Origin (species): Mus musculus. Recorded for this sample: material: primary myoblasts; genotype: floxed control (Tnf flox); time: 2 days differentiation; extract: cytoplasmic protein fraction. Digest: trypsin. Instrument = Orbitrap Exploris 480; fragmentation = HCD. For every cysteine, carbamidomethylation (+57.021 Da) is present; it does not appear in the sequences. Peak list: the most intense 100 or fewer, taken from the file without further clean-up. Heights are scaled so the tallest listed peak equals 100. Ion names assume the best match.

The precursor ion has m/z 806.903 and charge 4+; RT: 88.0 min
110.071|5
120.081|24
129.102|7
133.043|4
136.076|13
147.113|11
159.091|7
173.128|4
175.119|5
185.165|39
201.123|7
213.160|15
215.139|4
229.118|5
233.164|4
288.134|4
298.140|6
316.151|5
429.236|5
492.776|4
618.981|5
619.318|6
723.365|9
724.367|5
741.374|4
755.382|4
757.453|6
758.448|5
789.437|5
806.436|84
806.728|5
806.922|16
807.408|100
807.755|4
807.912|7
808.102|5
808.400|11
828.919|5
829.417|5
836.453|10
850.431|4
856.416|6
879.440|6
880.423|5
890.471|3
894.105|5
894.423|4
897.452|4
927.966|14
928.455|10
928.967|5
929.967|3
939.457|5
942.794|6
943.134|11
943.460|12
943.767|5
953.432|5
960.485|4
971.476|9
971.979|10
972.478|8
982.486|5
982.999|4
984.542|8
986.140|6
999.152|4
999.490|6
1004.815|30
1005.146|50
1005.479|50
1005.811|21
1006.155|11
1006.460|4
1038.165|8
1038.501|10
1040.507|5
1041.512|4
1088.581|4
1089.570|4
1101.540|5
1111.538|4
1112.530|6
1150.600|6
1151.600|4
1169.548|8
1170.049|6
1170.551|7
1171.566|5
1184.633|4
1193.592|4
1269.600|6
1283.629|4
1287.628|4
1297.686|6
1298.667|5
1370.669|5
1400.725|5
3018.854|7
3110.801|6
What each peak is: 147.11 (y1 +K); 984.54 (y9); 492.78 (y9(2+)); 755.38 (y13(2+)); 828.92 (y14(2+) +F); 879.44 (y15(2+) +T); 927.97 (y16(2+) +P); 618.98 (y16(3+)); 971.48 (y17(2+) +S); 942.79 (y24(3+)); 1004.82 (y26(3+) +GE); 213.16 (b2 +LV); 1283.63 (b11); 1370.67 (b12 +S); 1169.55 (b20(2+)); 129.10 (y1-H2O); 201.12 (y2-NH3); 185.17 (a2); 110.07 (Imm-H); 120.08 (Imm-F); 133.04 (Imm-C(cam)); 619.32 (y16(3+) iso1); 829.42 (y14(2+) iso1); 943.13 (y24(3+) iso1); 971.98 (y17(2+) iso1); 972.48 (y17(2+) iso2); 1005.15 (y26(3+) iso1); 1005.48 (y26(3+) iso2); 1005.81 (y26(3+) iso3); 1170.05 (b20(2+) iso1); 1170.55 (b20(2+) iso2)
Plausible peptides:
* LVGEFLEVTCISPTFICDHPQIMSPLAK, carrying a sodium ion in place of a proton (+21.982 Da) at an undetermined site (prob. 40%)